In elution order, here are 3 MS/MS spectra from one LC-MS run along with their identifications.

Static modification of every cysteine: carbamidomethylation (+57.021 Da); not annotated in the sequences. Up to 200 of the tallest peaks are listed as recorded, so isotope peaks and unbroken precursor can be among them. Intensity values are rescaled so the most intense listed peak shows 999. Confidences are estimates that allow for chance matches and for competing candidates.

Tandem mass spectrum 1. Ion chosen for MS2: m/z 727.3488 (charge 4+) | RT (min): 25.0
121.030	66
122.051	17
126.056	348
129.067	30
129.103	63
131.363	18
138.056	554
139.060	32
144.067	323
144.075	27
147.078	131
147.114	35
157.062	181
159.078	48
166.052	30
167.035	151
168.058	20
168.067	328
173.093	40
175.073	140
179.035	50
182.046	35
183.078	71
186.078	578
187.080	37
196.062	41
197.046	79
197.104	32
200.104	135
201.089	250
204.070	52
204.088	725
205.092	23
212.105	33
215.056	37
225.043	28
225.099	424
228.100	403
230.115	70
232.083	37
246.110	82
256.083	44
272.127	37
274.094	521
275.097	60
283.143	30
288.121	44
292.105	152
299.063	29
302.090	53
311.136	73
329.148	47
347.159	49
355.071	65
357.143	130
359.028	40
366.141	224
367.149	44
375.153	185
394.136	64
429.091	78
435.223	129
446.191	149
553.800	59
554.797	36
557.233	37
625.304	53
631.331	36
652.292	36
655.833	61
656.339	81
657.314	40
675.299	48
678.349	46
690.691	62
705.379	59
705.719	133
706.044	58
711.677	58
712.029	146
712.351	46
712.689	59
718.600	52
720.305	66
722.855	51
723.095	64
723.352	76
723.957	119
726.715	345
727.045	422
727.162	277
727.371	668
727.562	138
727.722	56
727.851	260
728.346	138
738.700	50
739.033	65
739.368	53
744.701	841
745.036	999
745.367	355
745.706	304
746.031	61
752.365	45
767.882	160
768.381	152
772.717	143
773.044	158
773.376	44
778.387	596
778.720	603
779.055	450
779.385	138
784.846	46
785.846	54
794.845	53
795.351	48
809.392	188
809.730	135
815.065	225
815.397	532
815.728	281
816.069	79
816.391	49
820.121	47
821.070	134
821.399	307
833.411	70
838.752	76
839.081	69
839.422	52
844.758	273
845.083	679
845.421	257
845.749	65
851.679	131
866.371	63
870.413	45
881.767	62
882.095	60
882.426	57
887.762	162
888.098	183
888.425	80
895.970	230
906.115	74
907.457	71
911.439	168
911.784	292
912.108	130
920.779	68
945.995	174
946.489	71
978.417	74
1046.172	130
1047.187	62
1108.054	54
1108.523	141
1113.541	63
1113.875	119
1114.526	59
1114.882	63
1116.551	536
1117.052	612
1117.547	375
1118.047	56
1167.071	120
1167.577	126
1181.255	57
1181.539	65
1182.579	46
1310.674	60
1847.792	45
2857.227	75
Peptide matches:
* SSAEAQTPEDTPNKSGAEAKTQKDSSNK	90%
Mods: none; Molecular formula: C116H192N36O51; Error: +4.3 ppm
Identified fragments: 129.103: y1-18, 147.078: a2, 147.114: y1, 157.062: b2-18, 175.073: b2, 228.100: b3-18, 246.110: b3, 272.127: int(AEA), 288.121: int(SAE), 311.136: int(EAQ-18), 329.148: int(EAQ), 347.159: a4, 357.143: b4-18, 375.153: b4, 435.223: y4, 446.191: b5, 553.800: y10(2+), 557.233: b6-17, 675.299: b7, 678.349: y6, 712.351: y20(3+), 712.689: y20(3+) isotope, 722.855: prec-18(4+), 723.095: prec-17(4+), 744.701: y21(3+), 745.036: y21(3+) isotope, 745.367: y21(3+) 2nd isotope, 745.706: y21(3+) 3rd isotope, 778.387: y22(3+), 778.720: y22(3+) isotope, 779.055: y22(3+) 2nd isotope, 779.385: y22(3+) 3rd isotope, 821.070: y23(3+), 821.399: y23(3+) isotope, 844.758: y24(3+), 887.762: y25(3+), 888.098: y25(3+) isotope, 888.425: y25(3+) 2nd isotope, 907.457: y8, 911.439: y26(3+), 945.995: y18(2+), 946.489: y18(2+) isotope, 1116.551: y21(2+), 1117.052: y21(2+) isotope, 1117.547: y21(2+) 2nd isotope, 1118.047: y21(2+) 3rd isotope, 1167.071: y22(2+), 1167.577: y22(2+) isotope

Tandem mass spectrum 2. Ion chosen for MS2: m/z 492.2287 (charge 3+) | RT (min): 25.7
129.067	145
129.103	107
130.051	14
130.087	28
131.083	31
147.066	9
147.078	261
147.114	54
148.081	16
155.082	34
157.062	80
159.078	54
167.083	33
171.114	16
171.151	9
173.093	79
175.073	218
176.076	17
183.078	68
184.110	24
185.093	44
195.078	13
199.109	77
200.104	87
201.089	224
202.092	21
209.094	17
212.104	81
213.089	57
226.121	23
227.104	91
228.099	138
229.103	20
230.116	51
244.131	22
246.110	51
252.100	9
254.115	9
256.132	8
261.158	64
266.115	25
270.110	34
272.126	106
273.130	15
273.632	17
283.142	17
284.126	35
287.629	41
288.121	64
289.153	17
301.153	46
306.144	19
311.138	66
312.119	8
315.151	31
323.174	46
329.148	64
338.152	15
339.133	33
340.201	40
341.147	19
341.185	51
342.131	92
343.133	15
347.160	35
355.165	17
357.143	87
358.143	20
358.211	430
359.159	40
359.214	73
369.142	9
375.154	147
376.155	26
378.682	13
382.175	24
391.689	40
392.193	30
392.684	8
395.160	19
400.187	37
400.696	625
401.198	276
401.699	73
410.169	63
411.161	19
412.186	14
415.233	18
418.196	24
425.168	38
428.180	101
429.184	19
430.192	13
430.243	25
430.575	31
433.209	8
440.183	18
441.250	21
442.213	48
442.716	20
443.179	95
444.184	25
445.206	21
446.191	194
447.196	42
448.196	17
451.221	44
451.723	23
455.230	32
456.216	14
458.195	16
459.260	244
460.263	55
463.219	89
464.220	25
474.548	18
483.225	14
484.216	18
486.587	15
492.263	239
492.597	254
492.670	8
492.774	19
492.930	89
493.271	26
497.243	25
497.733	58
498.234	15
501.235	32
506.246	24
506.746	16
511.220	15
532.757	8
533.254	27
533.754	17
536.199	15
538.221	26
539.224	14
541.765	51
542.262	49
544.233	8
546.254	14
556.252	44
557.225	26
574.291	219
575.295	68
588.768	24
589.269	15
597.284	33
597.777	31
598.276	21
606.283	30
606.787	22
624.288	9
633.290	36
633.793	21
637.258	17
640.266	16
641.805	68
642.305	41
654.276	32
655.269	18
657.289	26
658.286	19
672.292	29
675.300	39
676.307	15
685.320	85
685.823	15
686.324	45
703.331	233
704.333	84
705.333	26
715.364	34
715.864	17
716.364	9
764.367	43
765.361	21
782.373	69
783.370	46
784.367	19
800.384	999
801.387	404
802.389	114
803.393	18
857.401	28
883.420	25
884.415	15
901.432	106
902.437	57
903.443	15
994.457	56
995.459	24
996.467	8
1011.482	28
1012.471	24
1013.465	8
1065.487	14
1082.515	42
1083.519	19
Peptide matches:
* SSAEAQTPEDTPNK	99%
Mods: none; Molecular formula: C59H95N17O27; Error: +4.0 ppm
Identified fragments: 129.103: y1-18, 130.087: y1-17, 131.083: y2(2+), 147.078: a2, 147.114: y1, 148.081: a2 isotope, 157.062: b2-18, 159.078: int(SA), 171.114: int(TP-28), 173.093: int(AE-28), 175.073: b2, 176.076: b2 isotope, 183.078: int(AE-18), 184.110: int(PN-28), 199.109: int(TP), 200.104: int(AQ), 201.089: int(AE), 202.092: int(AE) isotope, 209.094: int(PE-18), 212.104: int(PN), 227.104: int(PE), 228.099: b3-18, 229.103: b3-18 isotope, 230.116: int(QT), 244.131: y2-17, 246.110: b3, 254.115: int(AEA-18), 261.158: y2, 270.110: int(SAE-18), 272.126: int(AEA), 273.130: int(AEA) isotope, 283.142: int(AQT-18), 288.121: int(SAE), 301.153: int(AQT), 311.138: int(EAQ-18), 329.148: int(EAQ), 340.201: y3-18, 341.185: y3-17, 342.131: int(PED), 343.133: int(PED) isotope, 347.160: a4, 357.143: b4-18, 358.143: b4-18 isotope, 358.211: y3, 359.159: int(SAEA), 359.214: y3 isotope, 375.154: b4, 376.155: b4 isotope, 391.689: y7-18(2+), 392.193: y7-18(2+) isotope, 400.187: int(AEAQ), 400.696: y7(2+), 401.198: y7(2+) isotope, 401.699: y7(2+) 2nd isotope, 418.196: a5, 428.180: b5-18, 429.184: b5-18 isotope, 441.250: y4-18, 442.213: y8-18(2+), 442.716: y8-18(2+) isotope, 443.179: int(TPED), 444.184: int(TPED) isotope, 446.191: b5, 447.196: b5 isotope, 448.196: b5 2nd isotope, 451.221: y8(2+), 451.723: y8(2+) isotope, 459.260: y4, 460.263: y4 isotope, 463.219: y13(3+), 506.246: y9-18(2+), 506.746: y9-18(2+) isotope, 541.765: y10-18(2+), 542.262: y10-18(2+) isotope, 557.225: b6-17, 574.291: y5, 575.295: y5 isotope, 606.283: y11-18(2+), 606.787: y11-18(2+) isotope, 641.805: y12-18(2+), 642.305: y12-18(2+) isotope, 654.276: int(PEDTPN), 657.289: b7-18, 658.286: b7-18 isotope, 675.300: b7, 676.307: b7 isotope, 685.320: y6-18, 686.324: y6-18 isotope, 703.331: y6, 704.333: y6 isotope, 705.333: y6 2nd isotope, 782.373: y7-18, 783.370: y7-18 isotope, 784.367: y7-18 2nd isotope, 800.384: y7, 801.387: y7 isotope, 802.389: y7 2nd isotope, 803.393: y7 3rd isotope, 883.420: y8-18, 901.432: y8, 902.437: y8 isotope, 903.443: y8 2nd isotope, 1011.482: y9-18, 1012.471: y9-17, 1082.515: y10-18, 1083.519: y10-18 isotope

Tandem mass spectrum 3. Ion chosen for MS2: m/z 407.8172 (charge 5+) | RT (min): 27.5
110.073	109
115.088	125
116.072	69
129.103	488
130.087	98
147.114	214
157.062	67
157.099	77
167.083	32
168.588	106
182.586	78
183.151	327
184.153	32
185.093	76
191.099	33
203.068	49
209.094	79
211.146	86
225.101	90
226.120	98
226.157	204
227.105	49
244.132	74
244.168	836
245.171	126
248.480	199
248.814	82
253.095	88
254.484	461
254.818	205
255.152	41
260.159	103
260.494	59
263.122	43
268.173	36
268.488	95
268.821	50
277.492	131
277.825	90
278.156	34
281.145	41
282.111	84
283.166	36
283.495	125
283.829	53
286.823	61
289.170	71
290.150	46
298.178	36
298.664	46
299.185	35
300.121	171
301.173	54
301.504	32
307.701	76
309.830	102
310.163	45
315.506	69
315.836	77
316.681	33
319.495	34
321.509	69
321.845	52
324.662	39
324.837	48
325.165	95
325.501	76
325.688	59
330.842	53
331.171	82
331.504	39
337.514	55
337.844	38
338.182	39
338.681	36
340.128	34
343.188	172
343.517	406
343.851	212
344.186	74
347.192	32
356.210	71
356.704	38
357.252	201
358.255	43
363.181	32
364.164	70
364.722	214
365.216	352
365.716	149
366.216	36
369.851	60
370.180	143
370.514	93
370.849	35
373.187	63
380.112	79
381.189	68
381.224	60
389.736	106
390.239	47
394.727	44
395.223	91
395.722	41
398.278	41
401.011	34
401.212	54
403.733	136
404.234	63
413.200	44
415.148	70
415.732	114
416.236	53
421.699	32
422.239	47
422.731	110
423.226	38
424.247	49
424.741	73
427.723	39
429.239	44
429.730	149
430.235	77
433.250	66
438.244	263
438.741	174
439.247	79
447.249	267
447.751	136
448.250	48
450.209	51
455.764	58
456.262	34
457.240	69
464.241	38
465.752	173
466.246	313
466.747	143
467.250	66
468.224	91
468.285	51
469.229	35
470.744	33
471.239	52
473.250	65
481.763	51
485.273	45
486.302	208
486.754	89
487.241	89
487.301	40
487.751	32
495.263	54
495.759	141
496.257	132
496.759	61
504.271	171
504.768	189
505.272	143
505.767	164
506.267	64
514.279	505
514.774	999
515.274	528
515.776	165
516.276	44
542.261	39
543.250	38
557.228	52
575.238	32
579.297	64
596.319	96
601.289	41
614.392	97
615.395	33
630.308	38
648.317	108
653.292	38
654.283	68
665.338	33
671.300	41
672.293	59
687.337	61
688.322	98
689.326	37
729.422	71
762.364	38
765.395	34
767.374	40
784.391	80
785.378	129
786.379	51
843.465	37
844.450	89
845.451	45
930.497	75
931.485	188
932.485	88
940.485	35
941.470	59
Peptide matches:
* KDHSKPISNPSDN[Deamidated]KELPK	99%
Mods: deamidation on N13; Molecular formula: C87H143N25O31; Error: +5.6 ppm
Identified fragments: 110.073: imm H, 129.103: y1-18, 130.087: y1-17, 147.114: y1, 157.099: int(PS-28), 167.083: int(PS-18), 182.586: b3-17(2+), 183.151: int(PI-28), 184.153: int(PI-28) isotope, 185.093: int(PS), 191.099: b3(2+), 203.068: int(SD), 211.146: int(PI), 225.101: int(HS), 226.120: b2-18, 226.157: y2-18, 227.105: b2-17, 244.132: b2, 244.168: y2, 245.171: y2 isotope, 253.095: int(DH), 282.111: int(PSD-18), 290.150: b5-17(2+), 298.178: int(PIS), 298.664: b5(2+), 299.185: y5-17(2+), 300.121: int(PSD), 307.701: y5(2+), 338.182: b6-18(2+), 340.128: int(DHS), 343.517: y9(3+), 343.851: y9(3+) isotope, 344.186: y9(3+) 2nd isotope, 347.192: b6(2+), 356.210: y6-18(2+), 356.704: y6-17(2+), 357.252: y3, 358.255: y3 isotope, 363.181: b3-18, 364.164: b3-17, 365.216: y6(2+), 365.716: y6(2+) isotope, 366.216: y6(2+) 2nd isotope, 381.189: b3, 394.727: b7-18(2+), 395.223: b7-17(2+), 395.722: b7-17(2+) isotope, 403.733: b7(2+), 404.234: b7(2+) isotope, 415.148: int(PSDN[Deamidated]), 422.731: y7(2+), 438.244: b8-18(2+), 447.249: b8(2+), 447.751: b8(2+) isotope, 448.250: b8(2+) 2nd isotope, 450.209: b4-18, 457.240: y8-18(2+), 466.246: y8(2+), 466.747: y8(2+) isotope, 467.250: y8(2+) 2nd isotope, 468.224: b4, 468.285: y4-18, 469.229: b4 isotope, 486.302: y4, 487.301: y4 isotope, 495.263: b9-18(2+), 495.759: b9-17(2+), 496.257: b9-17(2+) isotope, 496.759: b9-17(2+) 2nd isotope, 504.271: b9(2+), 504.768: b9(2+) isotope, 505.272: b9(2+) 2nd isotope, 514.774: y9(2+), 515.274: y9(2+) isotope, 515.776: y9(2+) 2nd isotope, 516.276: y9(2+) 3rd isotope, 543.250: int(PSDN[Deamidated]K), 579.297: b5-17, 596.319: b5, 614.392: y5, 615.395: y5 isotope, 672.293: int(PSDN[Deamidated]KE), 729.422: y6, 844.450: y7, 845.451: y7 isotope, 931.485: y8, 932.485: y8 isotope

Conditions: Species: Homo sapiens. The enzyme used for digestion was trypsin. Fragmentation | HCD.